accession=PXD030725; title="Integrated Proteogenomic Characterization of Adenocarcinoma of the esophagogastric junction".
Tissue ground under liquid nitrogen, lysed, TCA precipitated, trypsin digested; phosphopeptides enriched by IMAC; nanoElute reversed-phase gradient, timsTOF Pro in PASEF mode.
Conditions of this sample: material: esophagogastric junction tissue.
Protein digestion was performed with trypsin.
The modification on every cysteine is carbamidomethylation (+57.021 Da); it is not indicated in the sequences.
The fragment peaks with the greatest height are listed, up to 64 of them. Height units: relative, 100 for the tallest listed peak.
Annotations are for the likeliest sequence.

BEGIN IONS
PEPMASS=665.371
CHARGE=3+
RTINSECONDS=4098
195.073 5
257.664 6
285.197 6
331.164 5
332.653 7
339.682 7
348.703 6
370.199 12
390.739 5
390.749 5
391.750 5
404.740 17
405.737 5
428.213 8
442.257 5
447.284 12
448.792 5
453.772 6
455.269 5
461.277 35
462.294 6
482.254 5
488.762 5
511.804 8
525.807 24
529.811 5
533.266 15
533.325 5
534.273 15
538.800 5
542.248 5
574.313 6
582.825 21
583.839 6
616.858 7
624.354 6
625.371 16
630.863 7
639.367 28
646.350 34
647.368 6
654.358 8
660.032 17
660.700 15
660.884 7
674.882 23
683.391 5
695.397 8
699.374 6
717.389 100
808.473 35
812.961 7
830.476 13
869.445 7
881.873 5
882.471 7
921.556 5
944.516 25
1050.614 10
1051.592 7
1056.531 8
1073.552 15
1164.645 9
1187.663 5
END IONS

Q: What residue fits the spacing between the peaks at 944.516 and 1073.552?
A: The gap is 129.036, which matches glutamate (E), residue mass 129.043.

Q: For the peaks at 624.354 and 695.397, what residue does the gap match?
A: Peak-to-peak difference 71.043; matches alanine (A), residue mass 71.037.

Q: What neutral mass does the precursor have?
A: Neutral mass: 1993.091 Da; formula: (m/z − 1.00728) × 3.

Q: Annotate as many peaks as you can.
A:
  285.197 b2
  339.682 b6-NH3^2
  370.199 y3
  404.740 b7^2
  428.213 int(ENIA)
  461.277 b8^2
  525.807 b9^2
  533.266 y4
  574.313 b10-NH3^2
  582.825 b10^2
  624.354 b5
  630.863 b11-NH3^2
  639.367 b11^2
  646.350 y5
  674.882 b12^2
  695.397 b6
  699.374 y6-H2O
  717.389 y6
  808.473 b7
  812.961 b14^2
  830.476 y7
  921.556 b8
  944.516 y8
  1050.614 b9
  1056.531 y9-NH3
  1073.552 y9
  1164.645 b10

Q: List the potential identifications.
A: KRPNQALLENIALYLTH
How sure: 99%
Other candidates: none